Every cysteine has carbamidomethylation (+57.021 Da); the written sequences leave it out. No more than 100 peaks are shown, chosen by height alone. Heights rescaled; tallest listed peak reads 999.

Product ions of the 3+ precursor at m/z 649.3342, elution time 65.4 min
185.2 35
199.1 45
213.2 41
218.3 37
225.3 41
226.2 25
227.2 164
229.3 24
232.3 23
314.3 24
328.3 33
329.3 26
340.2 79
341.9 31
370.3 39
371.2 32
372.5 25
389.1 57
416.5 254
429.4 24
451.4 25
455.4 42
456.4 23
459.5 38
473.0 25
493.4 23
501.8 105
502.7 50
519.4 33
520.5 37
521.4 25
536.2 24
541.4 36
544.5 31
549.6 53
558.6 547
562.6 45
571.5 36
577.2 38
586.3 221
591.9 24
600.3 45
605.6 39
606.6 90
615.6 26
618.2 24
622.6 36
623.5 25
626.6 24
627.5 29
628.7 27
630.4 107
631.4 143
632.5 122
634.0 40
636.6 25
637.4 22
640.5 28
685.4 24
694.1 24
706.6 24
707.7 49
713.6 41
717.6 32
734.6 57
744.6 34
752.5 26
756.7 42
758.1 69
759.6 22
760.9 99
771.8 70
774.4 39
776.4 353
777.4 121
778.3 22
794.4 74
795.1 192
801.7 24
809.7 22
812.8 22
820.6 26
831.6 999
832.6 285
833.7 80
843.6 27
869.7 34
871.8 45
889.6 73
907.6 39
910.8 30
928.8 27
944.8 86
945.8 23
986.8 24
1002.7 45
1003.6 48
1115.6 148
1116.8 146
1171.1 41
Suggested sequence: HKYTMDPELPQFIQAK
Match probability: 0.99
Alternative assignments: none
Theoretical neutral mass: 1944.9768 Da | Share of listed intensity explained: 48% | Bonds covered: 8 of 15 | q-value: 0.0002 | Stretches of unproven order: H1-Y3, T4-D6, P7-E8, I13-Q14, A15-K16
Fragment matches:
| m/z | ion |
|---|---|
| 218.3 | y2 |
| 459.5 | y4 |
| 606.6 | y5 |
| 734.6 | y6 |
| 831.6 | y7 |
| 416.5 | y7^2 |
| 944.8 | y8 |
| 586.3 | y10^2 |
| 429.4 | b3 |
| 776.4 | b6 |
| 1002.7 | b8 |
| 501.8 | b8^2 |
| 1115.6 | b9 |
| 558.6 | b9^2 |
| 777.4 | b6 13C |
| 832.6 | y7 13C |
| 945.8 | y8 13C |

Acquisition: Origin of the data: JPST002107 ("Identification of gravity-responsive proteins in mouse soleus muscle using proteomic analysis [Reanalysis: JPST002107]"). The sample comes from Mus musculus. Enzyme: trypsin. Acquisition: CID on LTQ Orbitrap Elite. Expect fragment mass errors of up to 0.5 m/z.